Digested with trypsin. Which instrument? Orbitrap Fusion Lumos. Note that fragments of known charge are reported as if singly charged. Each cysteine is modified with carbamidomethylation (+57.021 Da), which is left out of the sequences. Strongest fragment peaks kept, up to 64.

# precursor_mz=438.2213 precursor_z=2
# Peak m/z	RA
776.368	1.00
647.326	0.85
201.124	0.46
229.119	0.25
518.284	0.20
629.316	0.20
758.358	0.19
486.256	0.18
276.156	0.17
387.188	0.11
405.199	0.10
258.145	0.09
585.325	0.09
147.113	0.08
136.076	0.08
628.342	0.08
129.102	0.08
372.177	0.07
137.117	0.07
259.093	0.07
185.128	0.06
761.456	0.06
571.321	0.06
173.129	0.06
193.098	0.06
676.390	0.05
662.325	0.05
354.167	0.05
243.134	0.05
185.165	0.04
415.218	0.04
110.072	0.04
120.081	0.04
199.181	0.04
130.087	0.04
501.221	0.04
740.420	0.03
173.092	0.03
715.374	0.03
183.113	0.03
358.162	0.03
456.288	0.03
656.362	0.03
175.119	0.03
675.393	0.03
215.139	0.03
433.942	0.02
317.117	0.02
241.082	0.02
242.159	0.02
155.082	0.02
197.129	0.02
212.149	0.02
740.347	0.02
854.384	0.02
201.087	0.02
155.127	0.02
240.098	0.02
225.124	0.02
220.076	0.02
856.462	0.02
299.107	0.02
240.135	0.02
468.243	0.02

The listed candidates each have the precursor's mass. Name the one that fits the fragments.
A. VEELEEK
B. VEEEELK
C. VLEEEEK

It's A: VEELEEK.

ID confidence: 99%
Fragment annotation: {"147.113": "y1", "276.156": "y2", "405.199": "y3", "518.284": "y4", "647.326": "y5", "776.368": "y6", "229.119": "b2", "358.162": "b3", "129.102": "y1-H2O", "130.087": "y1-NH3", "258.145": "y2-H2O", "387.188": "y3-H2O", "629.316": "y5-H2O", "758.358": "y6-H2O", "201.124": "a2", "215.139": "internal EL-CO", "225.124": "internal EL-H2O", "241.082": "internal EE-H2O", "243.134": "internal EL", "259.093": "internal EE", "354.167": "internal EEL-H2O", "372.177": "internal EEL", "501.221": "internal EELE"}